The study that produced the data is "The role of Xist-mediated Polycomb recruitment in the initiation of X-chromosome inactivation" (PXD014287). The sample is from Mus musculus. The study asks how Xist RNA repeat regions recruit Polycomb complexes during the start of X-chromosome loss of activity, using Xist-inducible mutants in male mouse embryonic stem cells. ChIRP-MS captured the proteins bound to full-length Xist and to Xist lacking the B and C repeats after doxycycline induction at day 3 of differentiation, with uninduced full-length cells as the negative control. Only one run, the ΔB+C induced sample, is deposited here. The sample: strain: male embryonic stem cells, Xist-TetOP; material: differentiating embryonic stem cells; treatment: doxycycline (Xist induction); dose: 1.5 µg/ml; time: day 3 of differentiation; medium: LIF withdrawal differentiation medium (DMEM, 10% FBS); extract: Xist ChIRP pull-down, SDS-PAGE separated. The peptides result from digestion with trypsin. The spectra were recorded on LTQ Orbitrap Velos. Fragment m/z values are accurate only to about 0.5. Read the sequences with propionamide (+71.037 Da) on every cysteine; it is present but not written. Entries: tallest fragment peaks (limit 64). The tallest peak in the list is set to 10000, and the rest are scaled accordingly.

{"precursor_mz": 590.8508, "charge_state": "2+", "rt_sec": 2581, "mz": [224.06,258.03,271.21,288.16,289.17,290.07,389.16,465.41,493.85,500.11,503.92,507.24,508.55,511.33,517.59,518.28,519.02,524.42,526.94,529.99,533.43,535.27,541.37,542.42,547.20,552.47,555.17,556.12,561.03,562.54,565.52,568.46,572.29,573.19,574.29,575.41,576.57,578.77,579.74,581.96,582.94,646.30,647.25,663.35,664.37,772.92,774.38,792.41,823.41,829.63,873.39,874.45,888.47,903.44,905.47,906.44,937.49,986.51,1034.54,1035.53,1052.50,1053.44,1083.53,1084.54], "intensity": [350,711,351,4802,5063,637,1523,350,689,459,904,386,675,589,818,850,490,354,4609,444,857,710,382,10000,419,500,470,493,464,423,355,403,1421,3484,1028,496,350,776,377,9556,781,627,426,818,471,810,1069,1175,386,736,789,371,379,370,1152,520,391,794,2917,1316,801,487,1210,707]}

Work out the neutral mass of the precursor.
Evaluating 2 × (m/z − 1.00728) gives 1179.687 Da.

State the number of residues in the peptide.
It has 10 residues.

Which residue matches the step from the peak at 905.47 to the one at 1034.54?
For a gap of 129.07, the match is glutamate (E), with residue mass 129.04.

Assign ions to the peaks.
258.03 (y2-H2O); 389.16 (y3); 493.85 (y8(2+)); 500.11 (y4-H2O); 507.24 (a5); 518.28 (y4 or b5-NH3); 533.43 (y9-H2O(2+)); 535.27 (b5); 542.42 (y9(2+)); 581.96 (p-H2O(2+)); 663.35 (b6); 774.38 (b7-H2O); 792.41 (b7); 873.39 (y7); 874.45 (y7 13C); 888.47 (b8-NH3); 905.47 (b8); 906.44 (b8 13C); 986.51 (y8); 1034.54 (b9); 1035.53 (b9 13C); 1083.53 (y9); 1084.54 (y9 13C)

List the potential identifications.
{"PPLNLKELEK": "very strong, 99%"}

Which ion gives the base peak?
m/z 542.42: y9(2+), the last 9 residues (PLNLKELEK), charge 2+.

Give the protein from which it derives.
Pyruvate carboxylase, mitochondrial (Pc, Q05920), residues 983 to 992; number of other genes with the same peptide: 1.

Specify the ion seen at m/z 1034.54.
m/z 1034.54: b9, the first 9 residues (PPLNLKELE), charge 1+.

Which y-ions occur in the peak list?
y3, y7, y8 and y9.